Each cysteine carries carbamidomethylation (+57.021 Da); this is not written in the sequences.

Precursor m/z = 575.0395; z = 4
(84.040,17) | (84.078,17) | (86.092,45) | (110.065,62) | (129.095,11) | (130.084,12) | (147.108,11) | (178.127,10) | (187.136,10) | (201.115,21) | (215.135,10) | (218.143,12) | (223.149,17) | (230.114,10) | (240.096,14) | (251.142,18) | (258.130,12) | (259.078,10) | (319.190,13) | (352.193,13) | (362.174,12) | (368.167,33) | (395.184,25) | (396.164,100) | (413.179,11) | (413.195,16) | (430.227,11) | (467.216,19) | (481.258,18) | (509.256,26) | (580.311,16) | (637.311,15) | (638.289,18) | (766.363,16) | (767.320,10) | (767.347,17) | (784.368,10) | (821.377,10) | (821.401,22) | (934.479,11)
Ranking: {"QFHIEEIDLTHLTGSEQTAK": "60%"}
Measured neutral mass: 2296.129 Da
Peak assignments:
y1-NH3 130.084
b3-H2O 395.184
b3-NH3 396.164
b3 413.195
y4-NH3 430.227
b4-NH3 509.256
b5-H2O 637.311
b5-NH3 638.289
b6-H2O 766.363
b6-NH3 767.347
b6 784.368
y8 821.401
y9 934.479

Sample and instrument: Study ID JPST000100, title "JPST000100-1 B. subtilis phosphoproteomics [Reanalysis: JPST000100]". Organism(s): Bacillus subtilis. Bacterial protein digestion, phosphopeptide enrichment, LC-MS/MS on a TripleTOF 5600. Conditions of this sample: extract: phosphopeptide enrichment. The peptides come from proteins digested with trypsin. Spectra were acquired on TripleTOF 5600.